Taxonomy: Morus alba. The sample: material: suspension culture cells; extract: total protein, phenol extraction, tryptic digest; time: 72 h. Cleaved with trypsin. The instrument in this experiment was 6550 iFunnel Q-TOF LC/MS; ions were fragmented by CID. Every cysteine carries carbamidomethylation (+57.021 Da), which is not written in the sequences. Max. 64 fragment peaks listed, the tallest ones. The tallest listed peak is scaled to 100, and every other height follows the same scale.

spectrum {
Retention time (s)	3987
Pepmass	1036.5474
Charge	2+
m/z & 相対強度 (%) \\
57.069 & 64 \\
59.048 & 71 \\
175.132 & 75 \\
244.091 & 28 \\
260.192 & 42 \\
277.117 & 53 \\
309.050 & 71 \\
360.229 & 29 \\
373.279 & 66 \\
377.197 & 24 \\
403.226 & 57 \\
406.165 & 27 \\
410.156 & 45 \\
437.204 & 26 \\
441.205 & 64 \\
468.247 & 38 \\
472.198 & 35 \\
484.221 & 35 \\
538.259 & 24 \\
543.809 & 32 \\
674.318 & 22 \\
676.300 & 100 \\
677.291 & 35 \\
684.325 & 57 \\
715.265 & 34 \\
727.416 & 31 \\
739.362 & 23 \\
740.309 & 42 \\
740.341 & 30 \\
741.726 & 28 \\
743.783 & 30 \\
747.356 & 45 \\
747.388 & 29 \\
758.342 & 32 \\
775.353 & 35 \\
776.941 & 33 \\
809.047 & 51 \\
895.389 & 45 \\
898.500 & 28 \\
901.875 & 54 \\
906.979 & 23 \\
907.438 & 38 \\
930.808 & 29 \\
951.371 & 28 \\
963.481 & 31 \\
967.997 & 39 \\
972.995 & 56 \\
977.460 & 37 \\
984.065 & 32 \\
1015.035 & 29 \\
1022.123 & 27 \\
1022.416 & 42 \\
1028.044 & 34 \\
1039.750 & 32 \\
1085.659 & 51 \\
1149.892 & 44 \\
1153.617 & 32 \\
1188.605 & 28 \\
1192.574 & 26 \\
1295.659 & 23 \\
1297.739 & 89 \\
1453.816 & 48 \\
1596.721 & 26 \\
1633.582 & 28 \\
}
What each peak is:
  260.192 y2
  373.279 y3
  1085.659 y9
  1297.739 y11
  1453.816 y13
  727.416 y13 2+
  776.941 y14 2+
  898.500 y16 2+
  277.117 b2
  406.165 b3
  676.300 b6
  775.353 b7
  963.481 b17 2+
  758.342 b7-NH3
  1028.044 precursor-NH3 2+
  472.198 internal EENV
Proposed peptides:
#1 FEENVGVPDLKEDQVLIK (almost certain)
Modifications: none
Elemental formula: C93H150N22O31
Precursor error: -1.7 ppm
Explained intensity: 29%
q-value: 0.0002
Stretches of unproven order: F1-E2, P8-D9, L10-V15